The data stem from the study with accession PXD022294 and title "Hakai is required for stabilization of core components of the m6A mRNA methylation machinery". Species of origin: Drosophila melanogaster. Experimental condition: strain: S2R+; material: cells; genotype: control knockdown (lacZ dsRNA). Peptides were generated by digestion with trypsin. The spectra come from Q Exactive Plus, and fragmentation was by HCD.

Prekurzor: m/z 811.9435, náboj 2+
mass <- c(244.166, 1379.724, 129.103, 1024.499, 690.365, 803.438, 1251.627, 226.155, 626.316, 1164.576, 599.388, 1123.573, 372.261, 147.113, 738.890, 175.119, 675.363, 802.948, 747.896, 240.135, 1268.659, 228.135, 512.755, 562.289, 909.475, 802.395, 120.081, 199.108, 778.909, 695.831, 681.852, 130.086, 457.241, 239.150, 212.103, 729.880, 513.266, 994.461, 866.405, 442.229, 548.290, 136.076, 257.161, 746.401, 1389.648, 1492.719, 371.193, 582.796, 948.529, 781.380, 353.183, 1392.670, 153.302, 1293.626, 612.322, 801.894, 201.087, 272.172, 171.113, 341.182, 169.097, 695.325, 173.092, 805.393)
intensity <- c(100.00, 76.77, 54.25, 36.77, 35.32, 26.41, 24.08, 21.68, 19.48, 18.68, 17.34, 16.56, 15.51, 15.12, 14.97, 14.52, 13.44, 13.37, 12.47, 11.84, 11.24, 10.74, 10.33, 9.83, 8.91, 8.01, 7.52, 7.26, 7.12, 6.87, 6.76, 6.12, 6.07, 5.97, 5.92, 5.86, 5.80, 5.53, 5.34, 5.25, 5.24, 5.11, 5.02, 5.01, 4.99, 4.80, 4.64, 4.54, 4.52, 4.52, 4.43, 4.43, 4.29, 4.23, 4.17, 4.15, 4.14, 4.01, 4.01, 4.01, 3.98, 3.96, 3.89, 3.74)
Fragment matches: 147.113 y1, 244.166 y2, 372.261 y3, 599.388 y5, 948.529 y8, 675.363 b5, 909.475 b7, 1024.499 b8, 512.755 b8++, 1123.573 b9, 562.289 b9++, 1251.627 b10, 626.316 b10++, 1379.724 b11, 690.365 b11++, 738.890 b12++, 129.103 y1-H2O, 130.086 y1-NH3, 226.155 y2-H2O, 681.852 b11-NH3++, 729.880 b12-H2O++, 803.438 parent-NH3++, 228.135 int. VQ, 257.161 int. QK, 120.081 F immonium
Rank 1: (-17.03)-QFLFRPHDVQKPK
ID confidence: very strong
Close rivals: none in contention
Mods: cyclisation to pyroglutamate on the N-terminus; Formula: C77H115N21O18; Theoretical neutral mass: 1621.8729 Da; Share of listed intensity explained: 69%; Protein: E1 ubiquitin-activating enzyme (Uba1, Q8T0L3); Protein's organism: Drosophila melanogaster; Measured neutral mass: 1621.872 Da